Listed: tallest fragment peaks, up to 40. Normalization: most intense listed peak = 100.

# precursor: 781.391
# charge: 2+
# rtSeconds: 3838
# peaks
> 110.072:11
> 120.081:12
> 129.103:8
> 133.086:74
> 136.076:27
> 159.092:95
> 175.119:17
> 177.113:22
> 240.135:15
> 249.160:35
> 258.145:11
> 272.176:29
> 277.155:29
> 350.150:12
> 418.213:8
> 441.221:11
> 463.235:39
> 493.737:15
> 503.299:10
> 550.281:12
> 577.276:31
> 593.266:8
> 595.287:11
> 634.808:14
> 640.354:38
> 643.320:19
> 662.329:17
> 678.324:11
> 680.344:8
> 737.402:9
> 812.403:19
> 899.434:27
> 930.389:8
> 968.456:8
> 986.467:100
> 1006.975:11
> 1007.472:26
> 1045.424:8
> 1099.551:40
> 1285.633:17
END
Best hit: LYWISSGN(deam)HTINR [secure, 98%]
Mods: deamidation on N8; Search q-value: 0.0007; Order taken from the database: L1-Y2, G7-N8, T10-N12
Ion assignments: y9 = 986.467 | immonium W = 159.092 | y10 = 1099.551 | b3 = 463.235 | y5 = 640.354 | a2 = 249.160 | b2 = 277.155 | y8 = 899.434 | immonium Y = 136.076 | y11^2 = 643.320 | y7 = 812.403 | y11 = 1285.633 | y1 = 175.119 | y9^2 = 493.737 | y11-17^2 = 634.808 | YW internal = 350.150 | y10^2 = 550.281 | immonium H = 110.072 | y4 = 503.299 | y9-18 = 968.456

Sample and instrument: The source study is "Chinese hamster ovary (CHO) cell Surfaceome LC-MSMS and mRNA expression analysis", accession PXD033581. The material is from Cricetulus griseus. Experimental condition: strain: CHO cells; material: cells; extract: cell surface capture N-glycopeptides (biotin hydrazide, streptavidin, PNGaseF release). Digestion: trypsin. The mass spectrometer used for acquisition was Q Exactive HF-X.